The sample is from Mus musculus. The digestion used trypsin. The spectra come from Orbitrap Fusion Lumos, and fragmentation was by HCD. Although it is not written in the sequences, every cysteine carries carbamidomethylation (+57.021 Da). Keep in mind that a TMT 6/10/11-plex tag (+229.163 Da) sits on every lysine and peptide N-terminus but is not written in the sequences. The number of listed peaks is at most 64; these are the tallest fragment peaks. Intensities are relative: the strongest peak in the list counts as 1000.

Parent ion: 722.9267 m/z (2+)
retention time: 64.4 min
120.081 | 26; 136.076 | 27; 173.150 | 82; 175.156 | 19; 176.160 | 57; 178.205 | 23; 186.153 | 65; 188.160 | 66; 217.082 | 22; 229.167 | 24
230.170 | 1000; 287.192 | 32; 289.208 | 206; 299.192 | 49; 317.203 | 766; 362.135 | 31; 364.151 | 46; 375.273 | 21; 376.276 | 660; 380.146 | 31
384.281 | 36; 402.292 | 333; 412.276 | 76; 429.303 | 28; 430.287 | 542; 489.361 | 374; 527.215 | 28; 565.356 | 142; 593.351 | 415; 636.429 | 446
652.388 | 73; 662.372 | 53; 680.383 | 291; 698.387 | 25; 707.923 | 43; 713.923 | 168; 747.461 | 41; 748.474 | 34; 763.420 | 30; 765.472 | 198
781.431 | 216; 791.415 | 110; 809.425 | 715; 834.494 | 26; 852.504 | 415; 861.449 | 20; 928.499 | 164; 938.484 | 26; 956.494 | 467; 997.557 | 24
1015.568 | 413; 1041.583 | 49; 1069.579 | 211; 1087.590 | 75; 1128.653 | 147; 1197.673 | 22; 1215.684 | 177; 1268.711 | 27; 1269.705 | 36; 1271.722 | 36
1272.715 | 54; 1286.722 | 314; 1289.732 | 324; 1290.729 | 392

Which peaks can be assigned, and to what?
376.276 (y1); 489.361 (y2); 636.429 (y3); 765.472 (y4); 852.504 (y5); 1015.568 (y6); 1128.653 (y7); 317.203 (b1); 430.287 (b2); 593.351 (b3); 680.383 (b4); 809.425 (b5); 956.494 (b6); 1069.579 (b7); 747.461 (y4-H2O); 834.494 (y5-H2O); 997.557 (y6-H2O); 412.276 (b2-H2O); 662.372 (b4-H2O); 791.415 (b5-H2O); 938.484 (b6-H2O); 289.208 (a1); 402.292 (a2); 565.356 (a3); 652.388 (a4); 781.431 (a5); 928.499 (a6); 1041.583 (a7); 713.923 (precursor-H2O^2); 217.082 (int(SE)); 362.135 (int(YSE-H2O)); 364.151 (int(SEF)); 380.146 (int(YSE)); 527.215 (int(YSEF)); 120.081 (F immonium); 136.076 (Y immonium); 230.170 (whole tag)

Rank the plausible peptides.
SIYSEFLK
Conf.: very high